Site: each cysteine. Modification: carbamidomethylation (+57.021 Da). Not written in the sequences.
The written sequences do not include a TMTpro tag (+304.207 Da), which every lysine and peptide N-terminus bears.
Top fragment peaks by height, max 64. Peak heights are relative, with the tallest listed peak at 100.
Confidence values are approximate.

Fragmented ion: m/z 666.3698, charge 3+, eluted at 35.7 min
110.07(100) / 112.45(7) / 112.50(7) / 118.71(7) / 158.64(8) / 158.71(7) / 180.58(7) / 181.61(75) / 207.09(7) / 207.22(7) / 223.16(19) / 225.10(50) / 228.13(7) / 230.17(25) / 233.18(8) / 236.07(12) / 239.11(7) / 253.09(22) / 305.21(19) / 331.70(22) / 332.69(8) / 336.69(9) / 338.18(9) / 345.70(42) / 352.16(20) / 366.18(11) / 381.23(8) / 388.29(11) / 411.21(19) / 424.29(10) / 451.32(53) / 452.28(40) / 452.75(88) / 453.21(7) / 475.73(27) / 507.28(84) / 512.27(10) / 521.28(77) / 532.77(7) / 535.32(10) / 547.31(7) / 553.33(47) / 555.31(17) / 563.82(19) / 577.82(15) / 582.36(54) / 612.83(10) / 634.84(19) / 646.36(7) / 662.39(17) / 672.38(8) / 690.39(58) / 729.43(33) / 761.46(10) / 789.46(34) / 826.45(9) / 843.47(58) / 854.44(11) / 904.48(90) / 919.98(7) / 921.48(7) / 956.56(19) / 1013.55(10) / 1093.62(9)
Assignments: {"110.07": "immonium H", "225.10": "internal DH-CO", "228.13": "internal IN", "239.11": "internal TH", "253.09": "internal DH", "305.21": "whole tag", "336.69": "b3-H2O 2+", "338.18": "internal THV", "345.70": "b3 2+", "352.16": "internal HVD", "366.18": "internal DHI", "424.29": "a1", "451.32": "y1", "452.28": "b1", "452.75": "b5 2+", "453.21": "internal THVD", "512.27": "b6-H2O 2+", "521.28": "b6 2+", "535.32": "b2-H2O", "547.31": "y6 2+", "553.33": "b2", "577.82": "b7 2+", "582.36": "y2", "634.84": "b8 2+", "662.39": "a3", "672.38": "b3-H2O", "690.39": "b3", "729.43": "y3", "761.46": "a4", "789.46": "b4", "826.45": "y4-NH3", "843.47": "y4", "904.48": "b5", "956.56": "y5", "1093.62": "y6"}
Interpretation: FTHVDHINFMK
Posterior probability: 0.99
Other possibilities: none close
Calculated mass: 1996.0850 Da; Intensity explained: 70%; Bond coverage: 10 of 10; Protein: FAST kinase domain-containing protein 5, mitochondrial (FASTKD5, Q7L8L6); Order not shown by the fragments: none

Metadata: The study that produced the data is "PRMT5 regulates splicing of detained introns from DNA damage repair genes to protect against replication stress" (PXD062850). The sample derives from Homo sapiens. Recorded for this sample: material: Merkel cell carcinoma cells. The peptides result from digestion with trypsin. The instrument in this experiment was Orbitrap Eclipse; ions were fragmented by HCD.